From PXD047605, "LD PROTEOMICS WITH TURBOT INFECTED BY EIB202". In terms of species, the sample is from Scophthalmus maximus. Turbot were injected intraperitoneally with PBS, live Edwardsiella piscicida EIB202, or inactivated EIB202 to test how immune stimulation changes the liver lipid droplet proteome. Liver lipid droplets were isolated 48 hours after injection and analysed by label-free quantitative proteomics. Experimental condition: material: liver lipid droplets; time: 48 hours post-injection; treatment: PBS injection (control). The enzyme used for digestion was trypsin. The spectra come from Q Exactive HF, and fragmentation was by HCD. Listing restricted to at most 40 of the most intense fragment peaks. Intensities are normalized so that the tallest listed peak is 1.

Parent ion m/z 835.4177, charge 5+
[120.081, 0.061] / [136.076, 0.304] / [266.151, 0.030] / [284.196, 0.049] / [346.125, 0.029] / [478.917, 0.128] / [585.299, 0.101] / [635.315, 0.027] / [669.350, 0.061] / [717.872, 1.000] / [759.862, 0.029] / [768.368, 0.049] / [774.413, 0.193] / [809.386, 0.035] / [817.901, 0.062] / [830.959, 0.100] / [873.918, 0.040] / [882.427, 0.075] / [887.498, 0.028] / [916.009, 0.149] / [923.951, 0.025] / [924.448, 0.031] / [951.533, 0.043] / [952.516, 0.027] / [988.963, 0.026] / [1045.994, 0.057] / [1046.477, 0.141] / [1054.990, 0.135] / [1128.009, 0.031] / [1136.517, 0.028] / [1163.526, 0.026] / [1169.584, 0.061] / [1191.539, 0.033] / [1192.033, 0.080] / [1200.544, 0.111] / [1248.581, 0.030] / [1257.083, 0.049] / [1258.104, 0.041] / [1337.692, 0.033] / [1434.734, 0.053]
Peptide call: QHEDFIWLHDTLVETEDYAGLIIPPAPPKPDFESPR (0.90)
Modified residues: none
Molecular formula: C193H282N46O58
Monoisotopic mass: 4172.0531 Da
Precursor error: -0.2 ppm
Cleavages seen: 13 of 35
From protein: Sorting nexin (snx5, A0A2U9CCB5)
Location: 63-98
Taxon: Scophthalmus maximus
Neutral mass: 4172.052 Da
Order not fixed by the main ion series: Q1-L12, T15-D17, P25-A26, P27-D31, F32-R36
Marked peaks:
[120.081, 0.061] <imm(F)> / [136.076, 0.304] <imm(Y)> / [266.151, 0.030] <int(PPA)> / [284.196, 0.049] <int(GLI)> / [346.125, 0.029] <int(TED)> / [478.917, 0.128] <y13^3+> / [585.299, 0.101] <y10^2+> / [635.315, 0.027] <y5> / [669.350, 0.061] <y12^2+> / [717.872, 1.000] <y13^2+> / [759.862, 0.029] <b12-17^2+> / [768.368, 0.049] <b12^2+> / [774.413, 0.193] <y14^2+> / [809.386, 0.035] <b13-17^2+> / [817.901, 0.062] <b13^2+> / [830.959, 0.100] <y15^2+> / [873.918, 0.040] <b14-17^2+> / [882.427, 0.075] <b14^2+> / [887.498, 0.028] <y16^2+> / [916.009, 0.149] <y17^2+> / [923.951, 0.025] <b15-18^2+> / [924.448, 0.031] <b15-18^2+ iso1> / [951.533, 0.043] <y18^2+> / [952.516, 0.027] <unknown> / [988.963, 0.026] <b16-17^2+> / [1045.994, 0.057] <unknown> / [1046.477, 0.141] <b17-17^2+> / [1054.990, 0.135] <b17^2+> / [1128.009, 0.031] <b18-17^2+> / [1136.517, 0.028] <b18^2+> / [1163.526, 0.026] <b19-17^2+> / [1169.584, 0.061] <y10> / [1191.539, 0.033] <b20-18^2+> / [1192.033, 0.080] <b20-17^2+> / [1200.544, 0.111] <b20^2+> / [1248.581, 0.030] <b21-17^2+> / [1257.083, 0.049] <b21^2+> / [1258.104, 0.041] <unknown> / [1337.692, 0.033] <y12> / [1434.734, 0.053] <y13>